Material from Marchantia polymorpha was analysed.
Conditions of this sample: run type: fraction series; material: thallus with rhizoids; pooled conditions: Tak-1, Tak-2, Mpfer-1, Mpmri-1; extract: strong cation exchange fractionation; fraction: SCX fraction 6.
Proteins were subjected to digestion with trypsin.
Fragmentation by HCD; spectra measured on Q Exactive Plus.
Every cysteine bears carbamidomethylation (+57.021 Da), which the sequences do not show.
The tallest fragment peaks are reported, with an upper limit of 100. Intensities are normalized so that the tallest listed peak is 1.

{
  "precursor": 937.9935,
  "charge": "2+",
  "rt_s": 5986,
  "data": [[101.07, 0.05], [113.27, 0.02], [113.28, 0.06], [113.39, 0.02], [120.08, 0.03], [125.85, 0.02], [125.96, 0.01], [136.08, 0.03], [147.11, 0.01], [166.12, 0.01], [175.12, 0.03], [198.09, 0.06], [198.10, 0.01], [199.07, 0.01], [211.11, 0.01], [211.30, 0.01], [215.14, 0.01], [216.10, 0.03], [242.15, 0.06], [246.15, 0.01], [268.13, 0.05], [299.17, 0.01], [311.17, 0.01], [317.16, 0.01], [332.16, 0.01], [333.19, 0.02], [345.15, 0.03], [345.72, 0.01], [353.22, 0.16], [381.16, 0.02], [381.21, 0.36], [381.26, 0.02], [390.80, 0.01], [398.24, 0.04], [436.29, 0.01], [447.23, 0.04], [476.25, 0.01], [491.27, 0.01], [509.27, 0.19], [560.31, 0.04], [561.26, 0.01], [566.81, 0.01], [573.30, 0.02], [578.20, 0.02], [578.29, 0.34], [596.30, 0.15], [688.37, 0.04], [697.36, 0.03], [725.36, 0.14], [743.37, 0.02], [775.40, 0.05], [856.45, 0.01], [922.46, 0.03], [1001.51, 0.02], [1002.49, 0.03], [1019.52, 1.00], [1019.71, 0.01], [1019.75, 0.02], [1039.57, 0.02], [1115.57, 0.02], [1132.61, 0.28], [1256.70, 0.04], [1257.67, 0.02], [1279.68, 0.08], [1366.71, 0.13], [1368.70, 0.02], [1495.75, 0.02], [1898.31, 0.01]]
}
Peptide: IN[Ammonia-loss]GLQSFLPFSQLNSAR (favoured, 70%) / other (outside chance, 30%)
Precursor neutral mass: 1873.972 Da
Annotated peaks: 101.07 (immonium Q) | 120.08 (immonium F) | 175.12 (y1) | 198.09 (QS-18 internal) | 211.11 (b2) | 216.10 (QS internal) | 242.15 (LQ internal) | 246.15 (y2) | 268.13 (b3) | 299.17 (GLQ internal) | 332.16 (PFS internal) | 333.19 (y3) | 353.22 (a4) | 381.21 (b4) | 447.23 (y4) | 476.25 (LQSF internal) | 491.27 (b5-18) | 509.27 (b5) | 560.31 (y5) | 566.81 (y10(2+)) | 573.30 (PFSQL internal) | 578.29 (b6-18) | 596.30 (b6) | 688.37 (y6) | 725.36 (b7-18) | 743.37 (b7) | 775.40 (y7) | 856.45 (b8) | 922.46 (y8) | 1001.51 (y9-18) | 1002.49 (y9-17) | 1019.52 (y9) | 1115.57 (y10-17) | 1132.61 (y10) | 1279.68 (y11) | 1366.71 (y12)